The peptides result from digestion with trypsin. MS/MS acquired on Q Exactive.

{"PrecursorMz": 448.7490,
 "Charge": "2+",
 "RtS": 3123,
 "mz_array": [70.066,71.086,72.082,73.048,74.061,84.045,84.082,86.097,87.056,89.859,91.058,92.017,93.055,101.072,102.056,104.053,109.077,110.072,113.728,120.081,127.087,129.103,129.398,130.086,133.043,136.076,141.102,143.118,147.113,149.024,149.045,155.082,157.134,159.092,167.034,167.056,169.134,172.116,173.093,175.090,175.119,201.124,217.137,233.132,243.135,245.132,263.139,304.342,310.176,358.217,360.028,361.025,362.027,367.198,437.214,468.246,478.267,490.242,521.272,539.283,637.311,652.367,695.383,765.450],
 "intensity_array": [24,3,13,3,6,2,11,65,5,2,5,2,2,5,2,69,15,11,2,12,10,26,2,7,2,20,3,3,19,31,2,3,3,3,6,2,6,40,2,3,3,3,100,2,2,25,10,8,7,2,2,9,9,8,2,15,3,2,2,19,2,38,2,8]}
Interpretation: MLLATGYK
Chance of being right: 99%
Mods: none
Calculated mass: 895.4837 Da
Share of listed intensity explained: 61%
Bond coverage: 7 of 7
Precursor neutral mass: 895.483 Da
Order not shown by the fragments: none
Peak annotations:
immonium T	74.061
immonium K-NH3	84.082
immonium L/I	86.097
immonium M	104.053
y1-H2O+	129.103
y1-NH3+	130.086
immonium Y	136.076
y1+	147.113
AT-H2O internal	155.082
AT internal	173.093
a2+	217.137
b2+	245.132
y2+	310.176
b3+	358.217
y3+	367.198
y4+	468.246
y5-H2O+	521.272
y5+	539.283
y6+	652.367
y7+	765.450